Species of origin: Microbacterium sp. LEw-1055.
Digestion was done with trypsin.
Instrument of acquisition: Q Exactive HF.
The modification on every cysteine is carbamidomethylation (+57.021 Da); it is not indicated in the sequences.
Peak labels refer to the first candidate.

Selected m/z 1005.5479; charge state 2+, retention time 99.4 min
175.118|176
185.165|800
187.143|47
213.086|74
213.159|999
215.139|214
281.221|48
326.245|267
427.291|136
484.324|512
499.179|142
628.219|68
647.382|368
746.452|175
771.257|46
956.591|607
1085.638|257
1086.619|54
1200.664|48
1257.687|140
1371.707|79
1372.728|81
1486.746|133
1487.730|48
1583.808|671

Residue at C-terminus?
Arginine, written R.

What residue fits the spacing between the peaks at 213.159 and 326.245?
The interval measures 113.086 and matches leucine or isoleucine (L/I), residue mass 113.084.

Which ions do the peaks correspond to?
- b2, 213.159
- a2, 185.165
- y14, 1583.808
- y8, 956.591
- y4, 484.324
- y5, 647.382
- b3, 326.245
- y9, 1085.638
- internal LT, 215.139
- y1, 175.118
- y6, 746.452
- internal PDNGD, 499.179
- y11, 1257.687
- b4, 427.291
- y13, 1486.746
- y12, 1371.707
- internal PD, 213.086
- internal PDNGDE, 628.219
- y10, 1200.664
- internal LT-CO, 187.143

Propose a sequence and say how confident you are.
VILTPDNGDEPIVYPVLR
How sure: 0.99

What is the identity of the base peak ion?
That peak, m/z 213.159, is b2: the first 2 residues (VI), charge 1+.

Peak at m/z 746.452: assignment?
Ion y6 is the peak at m/z 746.452: the last 6 residues (VYPVLR), charge 1+.

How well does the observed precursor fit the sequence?
Referenced to the computed m/z of 1005.5489, the error is -1.0 ppm.

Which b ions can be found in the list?
b2, b3 and b4.